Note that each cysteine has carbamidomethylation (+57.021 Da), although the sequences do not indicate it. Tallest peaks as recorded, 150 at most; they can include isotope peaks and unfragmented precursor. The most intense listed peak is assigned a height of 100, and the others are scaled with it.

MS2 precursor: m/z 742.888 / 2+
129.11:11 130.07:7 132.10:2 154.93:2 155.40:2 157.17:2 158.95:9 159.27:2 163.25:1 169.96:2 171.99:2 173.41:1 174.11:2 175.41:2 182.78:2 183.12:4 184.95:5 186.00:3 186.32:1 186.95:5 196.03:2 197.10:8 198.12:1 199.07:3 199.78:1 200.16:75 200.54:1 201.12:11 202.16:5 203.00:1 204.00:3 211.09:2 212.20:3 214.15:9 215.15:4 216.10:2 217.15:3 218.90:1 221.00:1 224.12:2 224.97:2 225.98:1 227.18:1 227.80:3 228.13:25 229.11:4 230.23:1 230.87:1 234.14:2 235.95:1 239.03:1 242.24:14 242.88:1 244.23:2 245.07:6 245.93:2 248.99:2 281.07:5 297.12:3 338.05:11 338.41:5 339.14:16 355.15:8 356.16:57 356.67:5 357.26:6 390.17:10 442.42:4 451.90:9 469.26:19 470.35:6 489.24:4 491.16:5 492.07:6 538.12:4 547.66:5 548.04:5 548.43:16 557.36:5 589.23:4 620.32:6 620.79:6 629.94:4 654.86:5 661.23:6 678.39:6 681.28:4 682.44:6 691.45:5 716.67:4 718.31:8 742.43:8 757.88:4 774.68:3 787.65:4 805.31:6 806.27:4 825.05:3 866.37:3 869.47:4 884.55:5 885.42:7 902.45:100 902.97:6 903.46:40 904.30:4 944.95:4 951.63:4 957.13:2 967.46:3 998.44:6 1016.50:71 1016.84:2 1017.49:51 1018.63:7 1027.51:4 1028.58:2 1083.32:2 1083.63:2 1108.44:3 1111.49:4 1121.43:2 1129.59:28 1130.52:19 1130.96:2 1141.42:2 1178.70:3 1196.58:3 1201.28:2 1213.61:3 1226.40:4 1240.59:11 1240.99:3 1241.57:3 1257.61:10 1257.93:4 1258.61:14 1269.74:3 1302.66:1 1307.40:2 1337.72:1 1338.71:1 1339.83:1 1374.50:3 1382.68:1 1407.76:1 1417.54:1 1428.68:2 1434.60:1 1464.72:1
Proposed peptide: NIQINPSGLGTGEGK (near certain)
Chemical formula: C62H105N19O23 | Calculated mass: 1483.7631 Da | Bonds covered: 9 of 14 | From protein: MATH domain-containing protein (At3g20370, A0A384KW99) | Position in protein: 269-283 | Organism: Arabidopsis thaliana
Identified fragments: y10 (902.45), a2 (200.16), y11 (1016.50), b3 (356.16), y12 (1129.59), b2 (228.13), y12 iso1 (1130.52), b4 (469.26), y6 (548.43), b3-NH3 (339.14), y1-H2O (129.11), y13-NH3 (1240.59), b3-H2O (338.05), y4 (390.17), y13 (1257.61), y10²⁺ (451.90), y8 (718.31), y10-NH3 (885.42), b4 iso1 (470.35), y11-H2O (998.44), y9 (805.31), y5 (491.16), y12-H2O (1111.49)

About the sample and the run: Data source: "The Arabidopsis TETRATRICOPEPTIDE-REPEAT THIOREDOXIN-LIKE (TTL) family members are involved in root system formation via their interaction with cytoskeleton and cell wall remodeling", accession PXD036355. The sample was prepared from Arabidopsis thaliana. Sample details: material: seedlings (2-week-old); extract: anti-GFP immunoprecipitate. Enzyme used for proteolysis: trypsin. Data were collected on Orbitrap Fusion. The fragment scans are low resolution (about ±0.5 m/z).